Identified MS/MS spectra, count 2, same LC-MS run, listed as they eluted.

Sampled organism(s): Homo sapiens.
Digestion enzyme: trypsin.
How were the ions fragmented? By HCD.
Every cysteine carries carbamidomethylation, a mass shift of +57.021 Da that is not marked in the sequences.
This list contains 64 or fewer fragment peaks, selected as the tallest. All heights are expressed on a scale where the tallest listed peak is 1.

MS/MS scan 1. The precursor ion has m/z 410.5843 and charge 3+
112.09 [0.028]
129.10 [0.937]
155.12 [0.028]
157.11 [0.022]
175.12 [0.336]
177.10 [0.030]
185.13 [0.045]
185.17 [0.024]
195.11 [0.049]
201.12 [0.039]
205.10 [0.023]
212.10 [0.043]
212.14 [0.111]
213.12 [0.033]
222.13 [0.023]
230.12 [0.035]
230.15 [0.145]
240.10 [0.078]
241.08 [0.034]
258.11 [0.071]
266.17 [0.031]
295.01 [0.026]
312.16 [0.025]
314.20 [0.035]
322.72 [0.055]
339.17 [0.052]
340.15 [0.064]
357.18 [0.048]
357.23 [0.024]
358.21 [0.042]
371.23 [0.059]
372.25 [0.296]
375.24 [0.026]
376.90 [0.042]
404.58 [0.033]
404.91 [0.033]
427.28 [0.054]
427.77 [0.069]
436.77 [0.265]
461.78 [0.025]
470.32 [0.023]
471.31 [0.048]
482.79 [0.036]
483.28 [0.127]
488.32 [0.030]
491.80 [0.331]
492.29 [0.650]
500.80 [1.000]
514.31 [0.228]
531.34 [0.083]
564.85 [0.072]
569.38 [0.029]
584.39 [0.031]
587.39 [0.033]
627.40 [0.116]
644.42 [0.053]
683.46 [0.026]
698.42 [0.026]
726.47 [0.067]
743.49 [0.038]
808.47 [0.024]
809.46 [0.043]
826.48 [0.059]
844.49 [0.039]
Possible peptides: {"TKQEVLSLRR": "99%"}
Source protein: Spindle assembly abnormal protein 6 homolog (SASS6, Q6UVJ0); Organism: Homo sapiens
Peak assignments:
112.09 [0.028] [imm. R-NH3]
129.10 [0.937] [?]
155.12 [0.028] [?]
157.11 [0.022] [y1-H2O]
175.12 [0.336] [y1]
177.10 [0.030] [?]
185.13 [0.045] [?]
185.17 [0.024] [?]
195.11 [0.049] [?]
201.12 [0.039] [int LS]
205.10 [0.023] [?]
212.10 [0.043] [?]
212.14 [0.111] [b2-H2O]
213.12 [0.033] [b2-NH3]
222.13 [0.023] [?]
230.12 [0.035] [int QE-CO]
230.15 [0.145] [b2]
240.10 [0.078] [int QE-H2O]
241.08 [0.034] [?]
258.11 [0.071] [int QE]
266.17 [0.031] [y4^2]
295.01 [0.026] [?]
312.16 [0.025] [?]
314.20 [0.035] [y2-NH3]
322.72 [0.055] [y5^2]
339.17 [0.052] [int QEV-H2O]
340.15 [0.064] [?]
357.18 [0.048] [int QEV]
357.23 [0.024] [int SLR]
358.21 [0.042] [b3]
371.23 [0.059] [?]
372.25 [0.296] [y6^2]
375.24 [0.026] [?]
376.90 [0.042] [y9^3]
404.58 [0.033] [precursor-H2O^3]
404.91 [0.033] [precursor-NH3^3]
427.28 [0.054] [y3-NH3]
427.77 [0.069] [y7-H2O^2]
436.77 [0.265] [y7^2]
461.78 [0.025] [?]
470.32 [0.023] [?]
471.31 [0.048] [?]
482.79 [0.036] [?]
483.28 [0.127] [?]
488.32 [0.030] [?]
491.80 [0.331] [y8-H2O^2]
492.29 [0.650] [y8-NH3^2]
500.80 [1.000] [y8^2]
514.31 [0.228] [y4-NH3]
531.34 [0.083] [y4]
564.85 [0.072] [y9^2]
569.38 [0.029] [?]
584.39 [0.031] [?]
587.39 [0.033] [?]
627.40 [0.116] [y5-NH3]
644.42 [0.053] [y5]
683.46 [0.026] [?]
698.42 [0.026] [?]
726.47 [0.067] [y6-NH3]
743.49 [0.038] [y6]
808.47 [0.024] [?]
809.46 [0.043] [?]
826.48 [0.059] [?]
844.49 [0.039] [?]

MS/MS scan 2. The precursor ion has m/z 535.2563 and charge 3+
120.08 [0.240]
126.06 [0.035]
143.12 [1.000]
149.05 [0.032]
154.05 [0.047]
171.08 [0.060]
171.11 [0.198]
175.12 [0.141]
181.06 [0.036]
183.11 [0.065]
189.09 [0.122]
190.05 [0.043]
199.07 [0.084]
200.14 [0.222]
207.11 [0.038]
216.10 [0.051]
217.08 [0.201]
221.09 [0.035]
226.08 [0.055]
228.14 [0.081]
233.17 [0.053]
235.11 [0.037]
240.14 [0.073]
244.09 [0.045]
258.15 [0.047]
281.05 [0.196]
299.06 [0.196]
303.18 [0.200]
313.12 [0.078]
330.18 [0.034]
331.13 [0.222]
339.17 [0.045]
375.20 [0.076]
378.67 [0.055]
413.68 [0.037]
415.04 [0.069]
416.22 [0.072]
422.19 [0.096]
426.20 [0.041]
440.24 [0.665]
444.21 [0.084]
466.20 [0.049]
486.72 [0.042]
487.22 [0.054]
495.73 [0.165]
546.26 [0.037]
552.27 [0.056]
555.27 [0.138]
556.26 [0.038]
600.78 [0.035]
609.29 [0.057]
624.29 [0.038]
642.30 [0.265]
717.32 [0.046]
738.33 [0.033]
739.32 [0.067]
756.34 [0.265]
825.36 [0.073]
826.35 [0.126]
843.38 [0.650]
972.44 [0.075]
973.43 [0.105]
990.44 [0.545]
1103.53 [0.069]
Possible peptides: {"GLSQ(+0.98)NLFSNSDHQR": "95%", "GLSQN(+0.98)LFSNSDHQR": "5%"}
Source protein: Spindle assembly abnormal protein 6 homolog (SASS6, Q6UVJ0); Organism: Homo sapiens
Peak assignments (first sequence):
120.08 [0.240] [imm. F]
126.06 [0.035] [?]
143.12 [1.000] [a2]
149.05 [0.032] [?]
154.05 [0.047] [?]
171.08 [0.060] [?]
171.11 [0.198] [b2]
175.12 [0.141] [y1]
181.06 [0.036] [?]
183.11 [0.065] [?]
189.09 [0.122] [int SQ(+0.98)-CO]
190.05 [0.043] [?]
199.07 [0.084] [int SQ(+0.98)-H2O]
200.14 [0.222] [int NL-CO]
207.11 [0.038] [int FS-CO]
216.10 [0.051] [int Q(+0.98)N-CO]
217.08 [0.201] [int SQ(+0.98)]
221.09 [0.035] [?]
226.08 [0.055] [?]
228.14 [0.081] [int NL]
233.17 [0.053] [?]
235.11 [0.037] [int FS]
240.14 [0.073] [b3-H2O]
244.09 [0.045] [int Q(+0.98)N]
258.15 [0.047] [b3]
281.05 [0.196] [?]
299.06 [0.196] [?]
303.18 [0.200] [y2]
313.12 [0.078] [int SQ(+0.98)N-H2O]
330.18 [0.034] [?]
331.13 [0.222] [int SQ(+0.98)N]
339.17 [0.045] [?]
375.20 [0.076] [int NLF]
378.67 [0.055] [y6^2]
413.68 [0.037] [y7-NH3^2]
415.04 [0.069] [?]
416.22 [0.072] [?]
422.19 [0.096] [y7^2]
426.20 [0.041] [?]
440.24 [0.665] [y3]
444.21 [0.084] [int LSQ(+0.98)N]
466.20 [0.049] [?]
486.72 [0.042] [y8-H2O^2]
487.22 [0.054] [y8-NH3^2]
495.73 [0.165] [y8^2]
546.26 [0.037] [?]
552.27 [0.056] [y9^2]
555.27 [0.138] [y4]
556.26 [0.038] [?]
600.78 [0.035] [y10-NH3^2]
609.29 [0.057] [y10^2]
624.29 [0.038] [y5-H2O]
642.30 [0.265] [y5]
717.32 [0.046] [y12^2]
738.33 [0.033] [y6-H2O]
739.32 [0.067] [y6-NH3]
756.34 [0.265] [y6]
825.36 [0.073] [y7-H2O]
826.35 [0.126] [y7-NH3]
843.38 [0.650] [y7]
972.44 [0.075] [y8-H2O]
973.43 [0.105] [y8-NH3]
990.44 [0.545] [y8]
1103.53 [0.069] [y9]